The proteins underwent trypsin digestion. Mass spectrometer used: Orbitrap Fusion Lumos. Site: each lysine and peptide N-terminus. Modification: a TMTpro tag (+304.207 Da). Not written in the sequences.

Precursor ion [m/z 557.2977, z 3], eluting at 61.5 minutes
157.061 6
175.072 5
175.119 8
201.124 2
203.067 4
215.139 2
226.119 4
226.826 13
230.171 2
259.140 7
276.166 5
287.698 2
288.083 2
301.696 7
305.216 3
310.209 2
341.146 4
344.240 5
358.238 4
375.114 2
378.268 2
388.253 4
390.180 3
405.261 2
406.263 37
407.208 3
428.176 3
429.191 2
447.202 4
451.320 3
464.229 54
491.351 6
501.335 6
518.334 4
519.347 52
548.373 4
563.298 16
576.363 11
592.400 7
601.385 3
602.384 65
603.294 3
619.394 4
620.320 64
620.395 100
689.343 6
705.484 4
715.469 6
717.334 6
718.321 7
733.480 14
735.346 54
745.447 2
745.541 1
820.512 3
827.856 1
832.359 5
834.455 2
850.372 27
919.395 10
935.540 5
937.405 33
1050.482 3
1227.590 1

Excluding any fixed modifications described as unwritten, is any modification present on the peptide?
Yes, it is modified: deamidation on N7.

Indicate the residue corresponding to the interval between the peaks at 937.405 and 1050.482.
The residue matching the gap of 113.077 is leucine or isoleucine (L/I), residue mass 113.084.

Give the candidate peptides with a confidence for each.
#1 TLTISDN(deam)GVGMTR, probability 0.99

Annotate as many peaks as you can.
175.072: int SD-CO
175.119: y1
201.124: int IS
203.067: int SD
215.139: int LT
259.140: y2-NH3
276.166: y2
288.083: int DN(deam)G
305.216: whole tag
375.114: int SDN(deam)G
378.268: a1
390.180: y3-NH3
406.263: b1
407.208: y3
447.202: y4-NH3
464.229: y4
491.351: a2
501.335: b2-H2O
519.347: b2
563.298: y5
592.400: a3
602.384: b3-H2O
603.294: y6-NH3
620.320: y6
620.395: b3
705.484: a4
715.469: b4-H2O
717.334: y7-H2O
718.321: y7-NH3
733.480: b4
735.346: y7
820.512: b5
832.359: y8-H2O
850.372: y8
919.395: y9-H2O
935.540: b6
937.405: y9
1050.482: y10

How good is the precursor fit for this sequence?
That is an error of +2.1 ppm, since the calculated m/z is 557.2965.

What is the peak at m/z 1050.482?
The peak at m/z 1050.482 is assigned to y10, which represents the last 10 residues (ISDNGVGMTR), charge 1+.

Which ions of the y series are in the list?
y1, y2, y3, y4, y5, y6, y7, y8, y9 and y10.